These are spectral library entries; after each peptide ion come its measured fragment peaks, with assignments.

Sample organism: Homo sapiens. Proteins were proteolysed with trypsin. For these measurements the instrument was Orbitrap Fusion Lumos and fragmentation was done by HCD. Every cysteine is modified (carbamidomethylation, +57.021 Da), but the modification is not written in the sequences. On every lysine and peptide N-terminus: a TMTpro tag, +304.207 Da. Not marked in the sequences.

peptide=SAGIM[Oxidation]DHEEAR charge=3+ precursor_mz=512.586
'1167.538': 68
'1144.505': 41 (y10)
'1080.507': 126 (y10-CH4SO)
'1073.468': 52 (y9)
'1009.470': 149 (y9-CH4SO)
'952.449': 50 (y8-CH4SO)
'903.363': 99 (y7)
'895.452': 77 (b6)
'885.353': 31 (y7-H2O)
'839.364': 460 (y7-CH4SO)
'831.455': 194 (b6-CH4SO)
'821.354': 38
'780.425': 37 (b5)
'756.327': 378 (y6)
'738.318': 29 (y6-H2O)
'716.427': 52 (b5-CH4SO)
'690.817': 34
'658.819': 44
'658.318': 41
'656.310': 52
'655.810': 33
'645.802': 52 (b9²⁺)
'641.301': 548 (y5)
'633.390': 451 (b4)
'613.803': 74
'605.395': 258 (a4)
'581.280': 38 (b8²⁺)
'572.756': 29 (y10²⁺)
'549.282': 51
'540.757': 41 (y10-CH4SO²⁺)
'520.306': 999 (b3)
'519.303': 42
'516.759': 29 (b7²⁺)
'506.584': 30 (precursor-H2O³⁺)
'504.242': 465 (y4)
'502.762': 89
'492.311': 30 (a3)
'491.254': 663 (precursor-CH4SO³⁺)
'486.231': 46 (y4-H2O)
'485.251': 132
'484.760': 51
'470.763': 50
'463.285': 143 (b2)
'452.185': 82 (y7²⁺)
'420.186': 182 (y7-CH4SO²⁺)
'411.181': 43
'392.247': 90 (b1)
'389.678': 32
'378.667': 91 (y6²⁺)
'375.199': 207 (y3)
'374.237': 31
'369.662': 39 (y6-H2O²⁺)
'361.149': 64
'321.154': 376 (y5²⁺)
'267.109': 37 (HE internal)
'253.093': 39 (DH internal)
'246.156': 418 (y2)
'229.130': 38 (y2-NH3)
'225.098': 42 (DH-CO internal)
'178.407': 149
'175.119': 139 (y1)
'158.092': 42 (y1-NH3)
'143.118': 29
'110.071': 207 (imm(H))
Posterior probability: 0.99